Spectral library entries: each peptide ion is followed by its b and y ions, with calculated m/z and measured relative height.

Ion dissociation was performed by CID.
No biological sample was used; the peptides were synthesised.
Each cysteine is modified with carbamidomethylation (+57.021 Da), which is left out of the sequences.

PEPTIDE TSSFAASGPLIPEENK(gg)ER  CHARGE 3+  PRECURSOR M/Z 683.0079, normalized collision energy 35
276.119 <2.0> b3
304.162 <2.0> y2
395.196 <3.0> y5++
423.187 <5.0> b4
494.225 <10.0> b5
508.244 <95.0> y7++
546.299 <3.0> y3
565.262 <10.0> b6
621.328 <4.0> y9++
652.294 <11.0> b7
660.342 <3.0> y4
669.854 <22.0> y10++
698.365 <74.0> y11++
709.315 <2.0> b8
741.881 <81.0> y12++
777.400 <58.0> y13++
789.385 <4.0> y5
812.918 <100.0> y14++
886.452 <32.0> y15++
918.428 <1.0> y6
919.452 <8.0> b10
929.968 <39.0> y16++
973.484 <2.0> y17++
1015.480 <58.0> y7
1032.536 <16.0> b11

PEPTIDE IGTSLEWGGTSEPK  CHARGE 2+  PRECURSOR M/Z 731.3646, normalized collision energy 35
244.166 <17.0> y2
272.160 <4.0> b3
359.193 <5.0> b4
373.208 <6.0> y3
431.209 <3.0> y8++
460.240 <9.0> y4
472.277 <9.0> b5
552.272 <2.0> y10++
561.288 <9.0> y5
595.788 <6.0> y11++
601.319 <15.0> b6
618.309 <25.0> y6
646.312 <16.0> y12++
674.823 <9.0> y13++
675.331 <79.0> y7
787.398 <16.0> b7
844.420 <8.0> b8
861.410 <100.0> y8
901.441 <6.0> b9
990.453 <85.0> y9
1002.489 <4.0> b10
1089.521 <8.0> b11
1103.537 <23.0> y10
1190.569 <16.0> y11
1218.564 <33.0> b12
1291.616 <4.0> y12
1315.616 <2.0> b13
1348.638 <3.0> y13

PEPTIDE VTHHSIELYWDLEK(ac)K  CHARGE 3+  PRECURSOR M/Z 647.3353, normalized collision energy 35
317.218 <7.0> y2
338.182 <1.0> b3
402.704 <6.0> b7++
430.729 <19.0> y6++
446.261 <14.0> y3
459.246 <39.0> b8++
475.241 <1.0> b4
512.261 <15.0> y7++
540.777 <100.0> b9++
559.345 <22.0> y4
568.803 <8.0> y8++
633.817 <67.0> b10++
674.372 <48.0> y5
675.357 <12.0> b6
691.330 <34.0> b11++
733.382 <2.0> y11++
747.872 <18.0> b12++
801.912 <2.0> y12++
804.400 <10.0> b7
812.394 <17.0> b13++
860.451 <67.0> y6
870.441 <3.0> y13++
897.446 <46.0> b14++
917.484 <20.0> b8
920.965 <1.0> y14++
1023.515 <15.0> y7
1080.547 <21.0> b9
1136.599 <2.0> y8
1265.641 <1.0> y9
1266.627 <1.0> b10